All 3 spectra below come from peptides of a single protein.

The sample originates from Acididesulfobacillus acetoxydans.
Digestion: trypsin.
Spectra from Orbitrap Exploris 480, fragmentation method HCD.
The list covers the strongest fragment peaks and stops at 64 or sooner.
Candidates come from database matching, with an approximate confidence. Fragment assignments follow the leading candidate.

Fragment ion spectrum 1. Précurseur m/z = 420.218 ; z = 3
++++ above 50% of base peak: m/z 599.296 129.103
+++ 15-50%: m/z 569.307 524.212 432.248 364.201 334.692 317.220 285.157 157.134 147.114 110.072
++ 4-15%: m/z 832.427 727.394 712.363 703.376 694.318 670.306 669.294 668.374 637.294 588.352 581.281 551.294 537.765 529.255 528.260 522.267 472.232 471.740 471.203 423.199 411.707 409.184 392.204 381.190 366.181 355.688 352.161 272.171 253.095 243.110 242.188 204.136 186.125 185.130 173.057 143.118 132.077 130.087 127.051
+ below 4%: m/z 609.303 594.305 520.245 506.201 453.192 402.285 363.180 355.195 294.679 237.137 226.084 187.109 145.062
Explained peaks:
147.114  y1
402.285  y3
588.352  y5
294.679  y5++
703.376  y6
832.427  y7
537.765  y9++
594.305  y10++
185.130  b2
129.103  y1-H2O
130.087  y1-NH3
471.740  y8-H2O++
472.232  y8-NH3++
529.255  y9-NH3++
157.134  a2
Interpretation: ALNQEDGEVRK
Probability: 0.99

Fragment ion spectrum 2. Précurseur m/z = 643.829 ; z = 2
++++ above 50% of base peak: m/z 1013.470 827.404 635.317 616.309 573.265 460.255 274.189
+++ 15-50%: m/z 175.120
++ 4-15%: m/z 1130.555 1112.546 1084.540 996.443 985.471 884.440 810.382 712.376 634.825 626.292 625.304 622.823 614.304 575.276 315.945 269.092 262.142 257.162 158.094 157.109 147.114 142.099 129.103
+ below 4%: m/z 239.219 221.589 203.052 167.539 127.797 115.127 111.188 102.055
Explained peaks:
175.120  y1
274.189  y2
460.255  y4
575.276  y5
1130.555  y10
712.376  b6
827.404  b7
1013.470  b9
1112.546  b10
157.109  y1-H2O
158.094  y1-NH3
257.162  y2-NH3
810.382  b7-NH3
996.443  b9-NH3
985.471  a9
1084.540  a10
634.825  p-H2O++
635.317  p-NH3++
102.055  Imm-E
Interpretation: RALNQEDGEVR
Probability: 0.99

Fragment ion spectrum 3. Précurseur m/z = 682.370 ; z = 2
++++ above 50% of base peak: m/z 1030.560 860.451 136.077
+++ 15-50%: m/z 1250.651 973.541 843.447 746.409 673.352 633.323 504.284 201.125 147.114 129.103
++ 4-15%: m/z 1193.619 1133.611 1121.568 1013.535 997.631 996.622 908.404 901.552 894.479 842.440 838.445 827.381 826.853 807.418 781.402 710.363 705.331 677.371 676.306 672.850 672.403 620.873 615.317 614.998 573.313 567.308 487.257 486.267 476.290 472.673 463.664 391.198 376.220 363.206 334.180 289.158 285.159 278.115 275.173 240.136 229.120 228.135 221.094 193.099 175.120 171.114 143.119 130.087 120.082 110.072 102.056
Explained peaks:
147.114  y1
275.173  y2
376.220  y3
633.323  y5
746.409  y6
973.541  y8
1030.560  y9
1193.619  y10
1250.651  y11
171.114  b2
334.180  b3
391.198  b4
504.284  b5
860.451  b8
129.103  y1-H2O
130.087  y1-NH3
487.257  y4-NH3
615.317  y5-H2O
1013.535  y9-NH3
486.267  b5-H2O
842.440  b8-H2O
143.119  a2
363.206  a4
476.290  a5
673.352  p-H2O++
193.099  int(GY-CO)
221.094  int(GY)
228.135  int(LN)
278.115  int(GYG)
285.159  int(GLN)
102.056  Imm-E
136.077  Imm-Y
Interpretation: LGYGLNLEQTQK
Probability: 0.99

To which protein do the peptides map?
DNA-directed RNA polymerase (DEACI_0314, A0A8S0XUS4).

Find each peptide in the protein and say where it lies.
LGYGLNLEQTQK (3-14), RALNQEDGEVR (289-299), ALNQEDGEVRK (290-300).

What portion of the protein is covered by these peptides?
5% (24 of 457 residues).